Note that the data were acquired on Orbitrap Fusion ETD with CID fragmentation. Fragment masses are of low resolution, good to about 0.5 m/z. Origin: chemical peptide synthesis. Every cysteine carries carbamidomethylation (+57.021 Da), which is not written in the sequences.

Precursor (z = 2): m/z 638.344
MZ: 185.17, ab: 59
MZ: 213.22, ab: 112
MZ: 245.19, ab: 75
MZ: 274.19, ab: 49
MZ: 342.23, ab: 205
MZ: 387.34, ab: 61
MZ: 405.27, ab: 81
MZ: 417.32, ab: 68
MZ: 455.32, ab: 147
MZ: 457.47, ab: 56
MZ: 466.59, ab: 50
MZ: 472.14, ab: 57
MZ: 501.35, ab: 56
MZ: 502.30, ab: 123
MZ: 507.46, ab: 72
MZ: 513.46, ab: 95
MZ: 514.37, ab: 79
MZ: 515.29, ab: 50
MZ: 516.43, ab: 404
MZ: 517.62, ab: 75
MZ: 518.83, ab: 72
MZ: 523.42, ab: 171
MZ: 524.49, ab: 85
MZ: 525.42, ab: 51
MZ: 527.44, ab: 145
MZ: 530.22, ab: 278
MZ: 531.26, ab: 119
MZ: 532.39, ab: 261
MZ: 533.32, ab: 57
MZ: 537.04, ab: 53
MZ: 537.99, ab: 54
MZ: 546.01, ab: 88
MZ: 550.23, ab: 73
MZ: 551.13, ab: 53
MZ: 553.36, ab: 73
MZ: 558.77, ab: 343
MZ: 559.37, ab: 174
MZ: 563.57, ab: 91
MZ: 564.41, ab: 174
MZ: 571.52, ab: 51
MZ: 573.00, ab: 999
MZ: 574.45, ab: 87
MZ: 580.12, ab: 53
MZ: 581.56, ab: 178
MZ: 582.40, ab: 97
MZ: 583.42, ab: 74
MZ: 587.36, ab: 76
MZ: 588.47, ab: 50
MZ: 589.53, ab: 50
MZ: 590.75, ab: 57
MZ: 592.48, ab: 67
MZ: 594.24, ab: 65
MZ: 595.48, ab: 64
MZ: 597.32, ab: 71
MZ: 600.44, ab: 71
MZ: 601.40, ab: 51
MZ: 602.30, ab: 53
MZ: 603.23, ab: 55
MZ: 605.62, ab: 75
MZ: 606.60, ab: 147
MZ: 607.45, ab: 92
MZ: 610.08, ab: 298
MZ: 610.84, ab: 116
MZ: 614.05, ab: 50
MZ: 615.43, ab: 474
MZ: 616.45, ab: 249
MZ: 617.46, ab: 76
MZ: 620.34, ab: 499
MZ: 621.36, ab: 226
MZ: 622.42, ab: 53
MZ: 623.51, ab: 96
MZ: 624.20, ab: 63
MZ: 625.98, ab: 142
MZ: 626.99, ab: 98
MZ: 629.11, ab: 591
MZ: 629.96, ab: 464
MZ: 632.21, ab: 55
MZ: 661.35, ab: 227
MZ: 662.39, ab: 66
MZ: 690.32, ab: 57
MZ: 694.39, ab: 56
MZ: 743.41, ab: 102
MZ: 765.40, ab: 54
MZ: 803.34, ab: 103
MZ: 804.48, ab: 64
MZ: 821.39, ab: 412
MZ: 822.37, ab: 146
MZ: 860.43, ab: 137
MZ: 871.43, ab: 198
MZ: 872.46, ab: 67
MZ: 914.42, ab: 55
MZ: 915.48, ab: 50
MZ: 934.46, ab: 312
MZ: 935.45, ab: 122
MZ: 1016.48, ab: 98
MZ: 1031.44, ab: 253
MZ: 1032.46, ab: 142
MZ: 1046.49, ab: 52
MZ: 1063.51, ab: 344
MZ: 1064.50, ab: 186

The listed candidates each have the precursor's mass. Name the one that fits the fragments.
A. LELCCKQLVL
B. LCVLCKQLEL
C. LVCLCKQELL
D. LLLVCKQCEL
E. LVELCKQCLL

E, LVELCKQCLL. Per candidate, the matched b and y ions number 9 for A, 7 for B, 11 for C, 3 for D and 18 for E.

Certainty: very high
Explained peaks: 245.19 y2; 405.27 y3; 661.35 y5; 821.39 y6; 934.46 y7; 1063.51 y8; 532.39 y8++; 213.22 b2; 342.23 b3; 455.32 b4; 615.43 b5; 743.41 b6; 871.43 b7; 1031.44 b8; 516.43 b8++; 1046.49 y8-NH3; 597.32 b5-H2O; 185.17 a2; 573.00 b9++ or y9-H2O++; 629.11 precursor-H2O++; 616.45 b5 iso1; 662.39 y5 iso1; 822.37 y6 iso1; 872.46 b7 iso1; 935.45 y7 iso1; 1032.46 b8 iso1; 1064.50 y8 iso1